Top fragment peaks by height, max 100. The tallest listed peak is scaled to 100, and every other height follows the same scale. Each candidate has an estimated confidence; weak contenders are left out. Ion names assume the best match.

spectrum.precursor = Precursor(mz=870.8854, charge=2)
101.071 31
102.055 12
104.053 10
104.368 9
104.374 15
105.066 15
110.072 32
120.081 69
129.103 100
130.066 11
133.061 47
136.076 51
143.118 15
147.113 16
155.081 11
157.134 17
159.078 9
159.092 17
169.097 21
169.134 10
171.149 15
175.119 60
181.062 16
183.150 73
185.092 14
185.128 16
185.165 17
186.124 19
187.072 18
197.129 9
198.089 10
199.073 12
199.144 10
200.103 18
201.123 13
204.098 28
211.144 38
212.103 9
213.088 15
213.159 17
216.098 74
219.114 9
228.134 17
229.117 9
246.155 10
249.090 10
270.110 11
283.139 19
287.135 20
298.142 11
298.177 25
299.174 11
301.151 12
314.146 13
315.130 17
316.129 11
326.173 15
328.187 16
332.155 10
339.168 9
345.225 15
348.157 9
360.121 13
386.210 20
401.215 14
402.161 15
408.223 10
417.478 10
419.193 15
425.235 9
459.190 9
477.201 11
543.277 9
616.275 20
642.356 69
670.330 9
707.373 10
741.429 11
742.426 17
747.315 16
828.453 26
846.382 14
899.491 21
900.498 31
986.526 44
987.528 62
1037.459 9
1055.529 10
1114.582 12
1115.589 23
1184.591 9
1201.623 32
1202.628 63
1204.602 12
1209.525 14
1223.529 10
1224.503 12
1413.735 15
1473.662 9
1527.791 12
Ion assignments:
y1 +N: 133.061
y2 +A: 204.098
y3 +Q: 332.155
y4 +S: 419.193
b3 +N[Deamidated]GK: 301.151
b5 +WE: 616.275
b6 +M: 747.315
b7 +V: 846.382
y2-NH3: 187.072
y3-H2O: 314.146
y3-NH3: 315.130
y4-NH3: 402.161
b3-H2O: 283.139
b13-CH4SO: 1473.662
immonium Q: 101.071
immonium E: 102.055
immonium M: 104.053
immonium W: 159.092
Candidate: N[Deamidated]GKWEMVETM[Oxidation]VSQAN
P(correct): 0.75
Alternatives: nothing close

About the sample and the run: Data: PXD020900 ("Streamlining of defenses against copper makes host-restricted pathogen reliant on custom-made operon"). Taxonomy: Bordetella bronchiseptica. Conditions of this sample: material: cells; medium: Stainer-Scholte medium. Digestion protease: trypsin. The data come from Q Exactive.